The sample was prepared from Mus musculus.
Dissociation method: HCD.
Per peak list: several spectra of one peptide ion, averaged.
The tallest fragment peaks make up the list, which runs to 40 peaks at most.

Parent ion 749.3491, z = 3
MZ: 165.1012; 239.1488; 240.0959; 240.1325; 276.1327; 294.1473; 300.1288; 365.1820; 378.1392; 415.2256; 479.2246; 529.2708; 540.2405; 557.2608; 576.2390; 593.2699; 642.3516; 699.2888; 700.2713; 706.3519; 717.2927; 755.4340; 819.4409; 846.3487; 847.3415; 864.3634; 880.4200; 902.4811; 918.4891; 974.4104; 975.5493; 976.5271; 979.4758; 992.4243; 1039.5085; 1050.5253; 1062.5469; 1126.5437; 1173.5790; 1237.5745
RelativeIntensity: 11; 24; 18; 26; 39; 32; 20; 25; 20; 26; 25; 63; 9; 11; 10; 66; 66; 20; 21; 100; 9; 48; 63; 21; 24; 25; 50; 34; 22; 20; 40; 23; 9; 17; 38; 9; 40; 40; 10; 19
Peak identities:
y2 +M(+15.99)K	294.1473
y3 +A	365.1820
y4 +N	479.2246
y5 +N	593.2699
y6 +L	706.3519
y7 +L	819.4409
y9 +GY	1039.5085
y10 +S	1126.5437
b5	557.2608
b6 +C(+57.02)	717.2927
b7 +F	864.3634
b8 +Q	992.4243
y2-H2O	276.1327
y4-CH4SO	415.2256
y5-NH3	576.2390
y6-CH4SO	642.3516
y7-CH4SO	755.4340
y8-CH4SO	918.4891
y10-CH4SO	1062.5469
y11-NH3	1237.5745
b2-H2O	239.1488
b2-NH3	240.1325
b5-NH3	540.2405
b6-H2O	699.2888
b6-NH3	700.2713
b7-H2O	846.3487
b7-NH3	847.3415
b8-H2O	974.4104
a5	529.2708
internal NNA	300.1288
Interpretation: QKENGC(+57.02)FQQSGYLLNNAM(+15.99)K
Estimated confidence: 0.99
Chemical formula: C94H148N28O32S2
Monoisotopic mass: 2245.0256 Da
Backbone bonds with an ion: 12 of 18
Source protein: Pregnancy zone protein (Pzp, Q61838)
Location: 1087-1105
Protein's organism: Mus musculus
Residues the ladder does not order: Q1-G5, G11-Y12, M18-K19